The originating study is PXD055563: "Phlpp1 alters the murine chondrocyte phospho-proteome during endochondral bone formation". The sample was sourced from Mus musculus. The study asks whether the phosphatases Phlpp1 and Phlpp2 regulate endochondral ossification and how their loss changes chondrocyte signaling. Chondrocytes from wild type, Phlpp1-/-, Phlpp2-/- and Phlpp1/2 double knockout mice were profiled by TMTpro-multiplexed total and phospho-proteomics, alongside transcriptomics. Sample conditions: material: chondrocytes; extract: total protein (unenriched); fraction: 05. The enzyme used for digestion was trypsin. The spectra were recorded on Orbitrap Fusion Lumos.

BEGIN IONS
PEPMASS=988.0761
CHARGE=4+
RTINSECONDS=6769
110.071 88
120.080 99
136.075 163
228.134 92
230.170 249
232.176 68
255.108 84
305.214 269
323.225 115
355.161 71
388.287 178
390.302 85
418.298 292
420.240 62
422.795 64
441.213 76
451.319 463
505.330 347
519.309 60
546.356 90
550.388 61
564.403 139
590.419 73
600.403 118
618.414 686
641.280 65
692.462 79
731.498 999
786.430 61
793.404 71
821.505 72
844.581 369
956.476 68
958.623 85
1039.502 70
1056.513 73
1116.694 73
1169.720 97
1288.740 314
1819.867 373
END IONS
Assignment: [TMTpro]-ISIIINASAPPYTVQNELK[TMTpro]PEQIEQLK[TMTpro] [strong, 90%]
Modified residues: a TMTpro tag on the N-terminus, a TMTpro tag on K19 and a TMTpro tag on K27 | Formula: C161[13C]21H301N37[15N]6O52 | Theoretical neutral mass: 3948.2757 Da | Explained intensity: 70% | Cleavages seen: 12 of 26 | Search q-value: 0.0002 | Protein match: Nuclear RNA export factor 1 (Nxf1, Q99JX7) | Position in protein: 186-212 | Precursor neutral mass: 3948.275 Da
Explained peaks:
  136.075 imm Y
  228.134 internal IN
  305.214 whole tag
  355.161 internal PEQ
  390.302 a1
  418.298 b1
  451.319 y1
  505.330 b2
  564.403 y2
  590.419 a3
  600.403 b3-H2O
  618.414 b3
  692.462 y3
  731.498 b4
  821.505 y4
  844.581 b5
  958.623 b6
  1116.694 b8
  1169.720 b9-H2O
  1288.740 y8